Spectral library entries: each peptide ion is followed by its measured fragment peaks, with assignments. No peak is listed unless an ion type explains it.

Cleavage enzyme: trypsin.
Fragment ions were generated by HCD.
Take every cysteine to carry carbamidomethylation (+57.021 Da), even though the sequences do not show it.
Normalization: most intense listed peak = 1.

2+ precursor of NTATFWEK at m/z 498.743
[145.097,0.082] int(TA-CO);
[147.113,0.385] y1;
[155.081,0.215] int(TA-H2O);
[159.091,0.608] immonium W;
[173.092,0.075] int(TA);
[188.103,0.557] a2;
[198.087,0.102] b2-H2O;
[199.072,0.092] b2-NH3;
[216.098,0.576] b2;
[258.144,0.382] y2-H2O;
[269.125,0.084] b3-H2O;
[270.108,0.081] b3-NH3;
[276.156,0.372] y2;
[316.129,0.113] int(WE);
[334.154,0.213] int(FW);
[432.716,0.057] y7-H2O++;
[462.234,1.000] y3;
[609.304,0.588] y4;
[710.355,0.852] y5;
[781.389,0.729] y6
Match probability: 99%

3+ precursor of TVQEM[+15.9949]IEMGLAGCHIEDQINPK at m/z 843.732
[147.112,0.153] y1;
[173.129,1.000] a2;
[201.123,0.435] b2;
[240.099,0.063] int(QE-H2O);
[243.134,0.070] int(IE);
[244.165,0.806] y2;
[258.108,0.278] int(QE);
[329.182,0.120] b3;
[341.181,0.094] y3-NH3;
[358.209,0.176] y3;
[458.226,0.103] b4;
[471.295,0.110] y4;
[655.810,0.134] y11++;
[691.331,0.162] y12++;
[776.381,0.134] y14++;
[897.917,0.123] y16-NH3++;
[906.424,0.368] y16++;
[956.502,0.096] y8;
[962.956,0.115] y17++;
[963.449,0.258] y17++ iso1;
[1310.608,0.169] y11;
[1381.649,0.138] y12;
[1494.741,0.096] y13
Match probability: 98%

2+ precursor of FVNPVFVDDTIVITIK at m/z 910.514
[147.113,0.112] y1;
[169.134,0.410] int(PV-CO);
[197.129,0.344] int(PV);
[212.102,0.225] int(NP);
[219.149,1.000] a2;
[247.144,0.712] b2;
[260.196,0.086] y2;
[311.171,0.384] int(VNP);
[344.196,0.241] int(PVF);
[361.188,0.419] b3;
[361.245,0.311] y3;
[430.243,0.055] a4;
[441.213,0.140] b4-NH3;
[443.266,0.111] y8-NH3++;
[445.193,0.062] int(DDTI);
[458.239,0.291] b4;
[474.329,0.272] y4;
[540.280,0.144] b5-NH3;
[557.312,0.100] b5;
[573.397,0.228] y5;
[673.319,0.134] int(PVFVDD);
[686.484,0.078] y6;
[730.426,0.144] y13++;
[787.528,0.116] y7;
[1017.583,0.475] y9;
[1099.613,0.074] y10-NH3;
[1116.652,0.521] y10;
[1263.717,0.780] y11;
[1362.776,0.096] y12;
[1459.834,0.344] y13;
[1460.839,0.408] y13 iso1
Match probability: 99%

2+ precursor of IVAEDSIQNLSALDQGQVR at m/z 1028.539
[175.118,0.122] y1;
[185.165,0.210] a2;
[201.087,0.096] int(AE);
[213.159,0.277] b2;
[274.188,0.073] y2;
[284.197,0.132] b3;
[298.140,0.044] int(DSI-H2O);
[316.116,0.136] int(AED);
[316.148,0.027] int(DSI);
[356.194,0.026] int(IQN);
[402.250,0.037] y3;
[403.145,0.096] int(AEDS);
[413.241,0.042] b4;
[415.182,0.096] int(VAED);
[445.196,0.028] int(EDSI);
[459.267,0.219] y4;
[528.262,0.037] b5;
[570.297,0.081] y5-NH3;
[587.325,0.626] y5;
[597.284,0.155] b6-H2O;
[615.299,0.116] b6;
[702.353,0.406] y6;
[710.374,0.066] b7-H2O;
[728.385,0.046] b7;
[815.436,0.284] y7;
[886.473,0.435] y8;
[955.484,0.037] y9-H2O;
[973.505,1.000] y9;
[1083.571,0.080] b10;
[1086.588,0.313] y10;
[1183.602,0.100] y11-NH3;
[1200.629,0.632] y11;
[1310.692,0.085] y12-H2O;
[1311.679,0.279] y12-NH3;
[1328.693,0.652] y12;
[1441.763,0.148] y13;
[1528.802,0.192] y14;
[1643.817,0.185] y15;
[1843.908,0.089] y17
Match probability: 99%